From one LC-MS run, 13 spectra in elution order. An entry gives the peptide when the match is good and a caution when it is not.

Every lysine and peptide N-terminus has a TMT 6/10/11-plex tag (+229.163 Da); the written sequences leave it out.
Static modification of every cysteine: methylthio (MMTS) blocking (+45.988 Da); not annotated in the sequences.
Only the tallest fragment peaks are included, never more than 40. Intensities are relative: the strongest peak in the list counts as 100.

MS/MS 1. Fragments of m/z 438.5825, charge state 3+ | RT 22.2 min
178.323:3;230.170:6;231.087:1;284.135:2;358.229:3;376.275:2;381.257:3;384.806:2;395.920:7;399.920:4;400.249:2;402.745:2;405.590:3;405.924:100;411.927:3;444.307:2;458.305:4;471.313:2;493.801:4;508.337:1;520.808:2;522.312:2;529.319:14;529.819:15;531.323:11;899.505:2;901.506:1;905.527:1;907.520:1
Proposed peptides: {"GALSKGS[+79.9663]R": "80%", "GALS[+79.9663]KGSR": "5%", "another sequence or form": "15%"}
Peak labels (top candidate):
tag ion	230.170
b2	358.229
prec-H3PO4^3	405.924
b5^2	458.305
b3	471.313

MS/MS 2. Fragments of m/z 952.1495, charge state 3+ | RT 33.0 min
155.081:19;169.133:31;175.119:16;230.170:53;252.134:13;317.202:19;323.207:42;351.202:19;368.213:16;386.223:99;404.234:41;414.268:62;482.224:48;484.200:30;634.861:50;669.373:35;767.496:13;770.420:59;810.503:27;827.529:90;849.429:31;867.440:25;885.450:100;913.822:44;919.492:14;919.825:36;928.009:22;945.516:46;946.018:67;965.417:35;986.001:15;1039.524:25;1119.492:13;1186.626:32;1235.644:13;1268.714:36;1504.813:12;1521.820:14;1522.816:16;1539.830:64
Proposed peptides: {"SSPPAT[+79.9663]DPGPVPSSPSQEPPTKR": "55%", "SSPPATDPGPVPSS[+79.9663]PSQEPPTKR": "20%", "SS[+79.9663]PPATDPGPVPSSPSQEPPTKR": "10%"}
Peak labels (top candidate):
PG internal	155.081
y1	175.119
tag ion	230.170
PGP internal	252.134
b1	317.202
PGPV internal	351.202
b2-H2O	386.223
b2	404.234
y5^2	414.268
y9^2	634.861
b5	669.373
y12^2	770.420
y5-NH3	810.503
y5	827.529
b7-H3PO4	867.440
prec-H3PO4^3	919.492
prec-H3PO4^3 iso1	919.825
y16^2	945.516
y16^2 iso1	946.018
b7	965.417
b9	1119.492
y9	1268.714
y12-H2O	1521.820
y12-NH3	1522.816
y12	1539.830

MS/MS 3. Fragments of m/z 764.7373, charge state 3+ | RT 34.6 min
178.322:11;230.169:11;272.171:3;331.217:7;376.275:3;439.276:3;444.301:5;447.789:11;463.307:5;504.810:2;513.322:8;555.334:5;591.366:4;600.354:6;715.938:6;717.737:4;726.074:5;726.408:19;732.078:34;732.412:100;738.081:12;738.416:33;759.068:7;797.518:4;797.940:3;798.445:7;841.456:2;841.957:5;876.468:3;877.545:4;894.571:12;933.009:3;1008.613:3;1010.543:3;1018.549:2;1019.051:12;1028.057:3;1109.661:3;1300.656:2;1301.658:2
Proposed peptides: {"TLS[+79.9663]SPTGTETNPPKAPR": "85%", "TLSS[+79.9663]PTGTETNPPKAPR": "15%"}
Precursor mass error: -1.2 ppm; Bonds covered: 9 of 16; Order not fixed by the main ion series: P5-E9, P13-A15, P16-R17
Peak labels (top candidate):
tag ion	230.169
y2	272.171
b1	331.217
y6-NH3^2	439.276
b2	444.301
y6^2	447.789
y7^2	504.810
b3-H3PO4	513.322
y8^2	555.334
b4-H3PO4	600.354
prec-H3PO4^3	732.078
prec-NH3^3	759.068
y5	797.518
y13^2	797.940
y14^2	841.456
y6-NH3	877.545
y6	894.571
y7	1008.613
y8	1109.661
b11-H3PO4	1300.656
b11-H3PO4 iso1	1301.658

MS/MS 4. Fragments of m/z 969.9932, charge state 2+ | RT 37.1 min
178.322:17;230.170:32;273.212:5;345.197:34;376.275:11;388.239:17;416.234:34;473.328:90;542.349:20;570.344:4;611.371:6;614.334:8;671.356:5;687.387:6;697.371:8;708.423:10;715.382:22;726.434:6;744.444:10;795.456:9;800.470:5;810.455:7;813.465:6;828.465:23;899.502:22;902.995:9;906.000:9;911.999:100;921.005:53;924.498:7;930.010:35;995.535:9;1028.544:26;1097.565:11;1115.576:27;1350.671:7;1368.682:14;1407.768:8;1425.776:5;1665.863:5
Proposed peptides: {"DAPTTLAESPSS[+79.9663]PK": "95%"}
Precursor mass error: -1.8 ppm; Bonds covered: 10 of 13; Order not fixed by the main ion series: P3-T4, P10-S12
Peak labels:
tag ion	230.170
b1	345.197
y1	376.275
a2	388.239
b2	416.234
y2	473.328
y3-H3PO4	542.349
b4	614.334
a5	687.387
b5-H2O	697.371
b5	715.382
y5-H3PO4	726.434
a6	800.470
b6-H2O	810.455
y6-H3PO4	813.465
b6	828.465
b7	899.502
prec-H3PO4^2	921.005
b8	1028.544
b9-H2O	1097.565
b9	1115.576
b12-H3PO4	1368.682
y12-H3PO4	1425.776

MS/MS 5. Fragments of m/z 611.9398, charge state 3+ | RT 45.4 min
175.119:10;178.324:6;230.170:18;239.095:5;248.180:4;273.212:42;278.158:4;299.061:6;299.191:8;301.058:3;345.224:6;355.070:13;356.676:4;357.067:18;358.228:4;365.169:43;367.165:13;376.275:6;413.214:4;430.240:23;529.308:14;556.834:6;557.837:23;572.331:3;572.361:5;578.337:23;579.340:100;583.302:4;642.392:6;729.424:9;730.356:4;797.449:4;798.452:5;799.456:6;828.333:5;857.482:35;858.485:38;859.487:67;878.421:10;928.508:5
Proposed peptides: {"QS[+79.9663]SSEQCSIVPSAR": "40%", "QSS[+79.9663]SEQCSIVPSAR": "30%", "QSSS[+79.9663]EQCSIVPSAR": "20%"}
Peak labels (top candidate):
y1	175.119
tag ion	230.170
b1	358.228
y4-NH3	413.214
y4	430.240
y5	529.308
y6	642.392
y7	729.424
b5-H3PO4	730.356
b5	828.333
y8	878.421

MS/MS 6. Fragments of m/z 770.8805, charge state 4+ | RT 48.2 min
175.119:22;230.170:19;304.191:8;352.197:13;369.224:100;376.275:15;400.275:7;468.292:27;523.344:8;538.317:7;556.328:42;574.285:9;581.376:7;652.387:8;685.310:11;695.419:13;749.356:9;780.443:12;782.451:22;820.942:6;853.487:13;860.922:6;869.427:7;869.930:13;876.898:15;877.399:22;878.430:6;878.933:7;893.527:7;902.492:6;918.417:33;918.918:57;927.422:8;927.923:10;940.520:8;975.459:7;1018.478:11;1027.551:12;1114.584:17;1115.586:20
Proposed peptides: {"AVSS[+79.9663]PPTS[+79.9663]PRPGSAATISSSASNIVPPR": "70%", "AVS[+79.9663]SPPTS[+79.9663]PRPGSAATISSSASNIVPPR": "15%", "AVSS[+79.9663]PPT[+79.9663]SPRPGSAATISSSASNIVPPR": "10%"}
Peak labels (top candidate):
y1	175.119
tag ion	230.170
y3-NH3	352.197
y3	369.224
b2	400.275
y4	468.292
b4-H3PO4	556.328
y5	581.376
b10^2	685.310
y6	695.419
y7	782.451
y8	853.487
b15^2	876.898
b15^2 iso1	877.399
b16-H3PO4^2	878.430
b16-H3PO4^2 iso1	878.933
b16-H2O^2	918.417
b16-H2O^2 iso1	918.918
b16^2	927.422
b16^2 iso1	927.923
y9	940.520
b17-NH3^2	975.459
b8-H3PO4	1018.478
y10	1027.551
y11	1114.584
y11 iso1	1115.586

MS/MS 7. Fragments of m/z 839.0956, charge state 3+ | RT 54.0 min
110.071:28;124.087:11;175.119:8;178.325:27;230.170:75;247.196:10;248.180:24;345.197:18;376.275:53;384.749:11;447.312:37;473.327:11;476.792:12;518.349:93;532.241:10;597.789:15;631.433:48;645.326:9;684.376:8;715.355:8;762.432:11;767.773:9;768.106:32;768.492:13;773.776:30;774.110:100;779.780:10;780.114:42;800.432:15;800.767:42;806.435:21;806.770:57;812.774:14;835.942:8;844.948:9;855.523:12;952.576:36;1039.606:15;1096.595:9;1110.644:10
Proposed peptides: {"DLGRS[+79.9663]SS[+79.9663]SLLASPSHIAAK": "20%", "DLGRS[+79.9663]S[+79.9663]SSLLASPSHIAAK": "20%", "DLGRS[+79.9663]SSS[+79.9663]LLASPSHIAAK": "20%", "DLGRSS[+79.9663]S[+79.9663]SLLASPSHIAAK": "15%", "another sequence or form": "25%"}
Peak labels (top candidate):
immonium H	110.071
tag ion	230.170
b1	345.197
y1	376.275
y5^2	384.749
y2	447.312
y7^2	476.792
y3	518.349
b9-H3PO4^2	597.789
y4	631.433
y5	768.492
prec-H3PO4^3	806.435
prec-H3PO4^3 iso1	806.770
y6	855.523
y7	952.576
y8	1039.606
y9	1110.644

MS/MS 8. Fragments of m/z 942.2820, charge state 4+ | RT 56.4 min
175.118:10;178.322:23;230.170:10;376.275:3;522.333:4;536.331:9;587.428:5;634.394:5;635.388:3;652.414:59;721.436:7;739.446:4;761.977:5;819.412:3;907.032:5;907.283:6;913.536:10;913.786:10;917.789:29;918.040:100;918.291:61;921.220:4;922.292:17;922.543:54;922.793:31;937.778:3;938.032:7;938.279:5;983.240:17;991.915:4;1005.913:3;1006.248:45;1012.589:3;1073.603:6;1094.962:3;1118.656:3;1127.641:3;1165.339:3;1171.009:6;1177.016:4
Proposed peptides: {"KTTGGPAPVVRPAIAGVATTTSLRADS[+79.9663]PPAVIR": "80%", "another sequence or form": "20%"}
Peak labels:
y1	175.118
tag ion	230.170
b7^2	536.331
b1	587.428
b9^2	634.394
y6-NH3	635.388
y6	652.414
y7-H3PO4	721.436
b11^2	761.977
y7	819.412
prec-H3PO4^4	917.789
prec-H3PO4^4 iso1	918.040
prec-H3PO4^4 iso2	918.291
b24^3	921.220
prec-H2O^4	937.778
prec-NH3^4	938.032
prec-NH3^4 iso1	938.279
b26^3	983.240
y22-H3PO4^2	1073.603

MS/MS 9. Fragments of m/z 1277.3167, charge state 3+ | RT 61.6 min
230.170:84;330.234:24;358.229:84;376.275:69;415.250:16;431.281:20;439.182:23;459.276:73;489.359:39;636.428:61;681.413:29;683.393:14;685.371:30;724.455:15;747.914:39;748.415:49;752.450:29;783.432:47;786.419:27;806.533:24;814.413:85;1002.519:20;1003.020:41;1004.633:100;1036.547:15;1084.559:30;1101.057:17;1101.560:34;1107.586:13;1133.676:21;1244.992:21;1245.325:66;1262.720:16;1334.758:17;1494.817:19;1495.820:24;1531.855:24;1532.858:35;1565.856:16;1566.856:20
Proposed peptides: {"QTPEEPPKEAPPEDQS[+79.9663]PTAEEPTGIFLK": "99%"}
Precursor mass error: -1.0 ppm; Bonds covered: 16 of 27; Order not fixed by the main ion series: P3-E4, P6-K8, P11-D14, Q15-S16, P17-A19, P22-T23, G24-I25
Peak labels:
tag ion	230.170
a1	330.234
b1	358.229
y1	376.275
a2	431.281
PPED internal	439.182
b2	459.276
y2	489.359
y3	636.428
EPPK internal	681.413
b8^2	683.393
b4	685.371
b9^2	747.914
b9^2 iso1	748.415
PPKEA internal	752.450
b10^2	783.432
a5	786.419
y5	806.533
b5	814.413
b14^2	1002.519
b14^2 iso1	1003.020
y7	1004.633
b16-H3PO4^2	1101.057
b16-H3PO4^2 iso1	1101.560
y8	1133.676
y9	1262.720
b9	1494.817
b9 iso1	1495.820
y12	1531.855
y12 iso1	1532.858
b10	1565.856
b10 iso1	1566.856

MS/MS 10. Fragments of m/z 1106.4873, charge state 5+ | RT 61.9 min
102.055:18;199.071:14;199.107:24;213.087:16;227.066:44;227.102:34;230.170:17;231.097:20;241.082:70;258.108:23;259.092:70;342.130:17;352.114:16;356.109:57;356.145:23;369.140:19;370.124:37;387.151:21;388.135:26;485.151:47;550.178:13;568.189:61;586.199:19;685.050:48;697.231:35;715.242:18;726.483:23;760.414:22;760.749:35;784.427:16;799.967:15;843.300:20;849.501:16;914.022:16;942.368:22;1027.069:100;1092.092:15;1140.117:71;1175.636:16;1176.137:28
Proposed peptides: {"S[+79.9663]DEET[+79.9663]EQVEEQYEEEEEAQEEEVQEEEEVQEEEKPRPK": "25%", "S[+79.9663]DEETEQVEEQY[+79.9663]EEEEEAQEEEVQEEEEVQEEEKPRPK": "20%", "SDEET[+79.9663]EQVEEQY[+79.9663]EEEEEAQEEEVQEEEEVQEEEKPRPK": "15%", "another sequence or form": "40%"}
Peak labels (top candidate):
immonium E	102.055
tag ion	230.170
y4	726.483
y9^2	799.967
y10^2	849.501
y11^2	914.022

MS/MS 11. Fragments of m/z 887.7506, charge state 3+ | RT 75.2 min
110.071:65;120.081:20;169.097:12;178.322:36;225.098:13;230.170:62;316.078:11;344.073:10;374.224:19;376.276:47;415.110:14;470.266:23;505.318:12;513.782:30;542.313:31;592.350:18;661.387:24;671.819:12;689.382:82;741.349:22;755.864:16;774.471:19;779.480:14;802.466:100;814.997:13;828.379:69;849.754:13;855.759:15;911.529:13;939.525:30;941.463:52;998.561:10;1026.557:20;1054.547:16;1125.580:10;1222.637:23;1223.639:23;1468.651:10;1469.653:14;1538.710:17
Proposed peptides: {"GSPAFLHSPS[+79.9663]CPAIISCSEK": "98%"}
Precursor mass error: +0.8 ppm; Bonds covered: 15 of 19; Order not fixed by the main ion series: G1-S2, P3-A4, P9-C11
Peak labels:
immonium H	110.071
immonium F	120.081
PA internal	169.097
HS internal	225.098
tag ion	230.170
b2	374.224
y1	376.276
b7^2	470.266
y2	505.318
b8^2	513.782
b4	542.313
y3	592.350
a5	661.387
b5	689.382
y4	741.349
a6	774.471
b6	802.466
y5	828.379
a7	911.529
b7	939.525
y6	941.463
a8	998.561
b8	1026.557
y7	1054.547
y8	1125.580
y9	1222.637
y9 iso1	1223.639

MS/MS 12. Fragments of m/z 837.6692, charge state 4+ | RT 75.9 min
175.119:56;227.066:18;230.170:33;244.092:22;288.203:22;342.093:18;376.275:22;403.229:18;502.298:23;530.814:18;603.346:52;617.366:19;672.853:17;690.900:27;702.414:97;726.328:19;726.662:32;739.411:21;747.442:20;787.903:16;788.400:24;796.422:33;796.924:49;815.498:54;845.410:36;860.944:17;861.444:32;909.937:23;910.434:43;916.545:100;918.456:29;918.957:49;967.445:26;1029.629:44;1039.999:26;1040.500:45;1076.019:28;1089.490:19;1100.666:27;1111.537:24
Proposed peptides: {"IHQNRLS[+79.9663]SVTEDEDQDAALTIVTVLDR": "90%", "IHQNRLSS[+79.9663]VTEDEDQDAALTIVTVLDR": "10%"}
Precursor mass error: -3.9 ppm; Bonds covered: 15 of 26; Order not fixed by the main ion series: I1-V9, T10-E11, Q15-D16, L25-D26
Peak labels (top candidate):
y1	175.119
tag ion	230.170
DQ internal	244.092
y3	403.229
y4	502.298
b7-H3PO4^2	530.814
y5	603.346
b9^2	672.853
y6	702.414
b16^3	726.328
b16^3 iso1	726.662
b11^2	787.903
b11^2 iso1	788.400
b12-H3PO4^2	796.422
b12-H3PO4^2 iso1	796.924
y7	815.498
b12^2	845.410
b13-H3PO4^2	860.944
b13-H3PO4^2 iso1	861.444
b13^2	909.937
b13^2 iso1	910.434
y8	916.545
b14-H3PO4^2	918.456
b14-H3PO4^2 iso1	918.957
b14^2	967.445
y9	1029.629
b16-H3PO4^2	1039.999
b16-H3PO4^2 iso1	1040.500
y10	1100.666

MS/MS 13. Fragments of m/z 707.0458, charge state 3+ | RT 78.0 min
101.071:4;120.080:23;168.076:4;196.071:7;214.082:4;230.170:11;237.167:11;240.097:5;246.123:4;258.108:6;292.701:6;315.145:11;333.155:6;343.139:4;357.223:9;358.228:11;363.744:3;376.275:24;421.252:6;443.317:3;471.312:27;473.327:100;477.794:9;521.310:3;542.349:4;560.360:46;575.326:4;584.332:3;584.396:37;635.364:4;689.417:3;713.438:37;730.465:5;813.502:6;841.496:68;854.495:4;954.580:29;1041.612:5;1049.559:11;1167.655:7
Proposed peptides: {"QIIEQLSS[+79.9663]GFFSPK": "98%"}
Precursor mass error: -0.6 ppm; Bonds covered: 11 of 13; Order not fixed by the main ion series: S8-G9
Peak labels:
immonium Q	101.071
immonium F	120.080
tag ion	230.170
y2^2	237.167
EQ-H2O internal	240.097
EQ internal	258.108
b1	358.228
y1	376.275
a2	443.317
b2	471.312
y2	473.327
y3-H2O	542.349
y3	560.360
b3	584.396
y4-H2O	689.417
b4	713.438
a5	813.502
b5	841.496
y5	854.495
b6	954.580
b7	1041.612
b9-H3PO4	1167.655

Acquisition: Organism of origin: Mus musculus. Conditions of this sample: strain: C57BL/6J; material: quadriceps muscle; extract: TiO2 phosphopeptide enrichment (acetyl-lysine flow-through); sex: female; mixed groups: young, aged, aged + Corylin, pooled reference. The proteins were cleaved with trypsin. MS used: Orbitrap Fusion Lumos.